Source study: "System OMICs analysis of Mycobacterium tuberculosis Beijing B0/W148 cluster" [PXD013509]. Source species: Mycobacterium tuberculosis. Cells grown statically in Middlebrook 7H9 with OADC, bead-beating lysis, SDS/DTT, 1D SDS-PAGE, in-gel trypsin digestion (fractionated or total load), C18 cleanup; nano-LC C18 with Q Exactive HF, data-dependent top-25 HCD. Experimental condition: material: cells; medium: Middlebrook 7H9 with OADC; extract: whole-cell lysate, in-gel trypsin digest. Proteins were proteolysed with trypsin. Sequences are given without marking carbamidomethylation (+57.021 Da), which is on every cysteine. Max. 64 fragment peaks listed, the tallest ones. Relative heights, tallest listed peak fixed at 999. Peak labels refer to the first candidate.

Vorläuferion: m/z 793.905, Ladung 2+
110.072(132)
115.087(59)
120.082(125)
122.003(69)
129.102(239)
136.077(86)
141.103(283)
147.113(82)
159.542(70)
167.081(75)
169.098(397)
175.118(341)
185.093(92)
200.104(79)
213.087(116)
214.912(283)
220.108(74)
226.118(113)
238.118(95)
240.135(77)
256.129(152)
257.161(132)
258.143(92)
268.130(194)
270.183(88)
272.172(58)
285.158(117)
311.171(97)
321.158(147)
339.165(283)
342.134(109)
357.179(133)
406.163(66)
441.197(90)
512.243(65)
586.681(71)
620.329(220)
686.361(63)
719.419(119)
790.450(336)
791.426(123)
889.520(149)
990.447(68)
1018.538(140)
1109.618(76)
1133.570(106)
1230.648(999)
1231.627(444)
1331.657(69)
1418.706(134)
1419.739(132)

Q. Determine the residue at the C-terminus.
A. R = arginine.

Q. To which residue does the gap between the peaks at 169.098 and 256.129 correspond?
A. They sit 87.031 apart, and that matches serine (S) (residue mass 87.032).

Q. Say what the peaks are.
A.
141.103: a2
167.081: PS-H2O internal
169.098: b2
175.118: y1
185.093: PS internal
213.087: PD internal
238.118: b3-H2O
240.135: AVS-H2O internal
256.129: b3
258.143: AVS internal
270.183: VAV internal
339.165: b4-H2O
357.179: b4
441.197: PDEV internal
620.329: y6
790.450: y8
889.520: y9
1018.538: y10
1133.570: y11
1230.648: y12
1331.657: y13
1418.706: y14

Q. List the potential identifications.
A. APSTPDEVAVSSTLGR
Confidence: high, 99%
Next best: -

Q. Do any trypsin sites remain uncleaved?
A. No, none.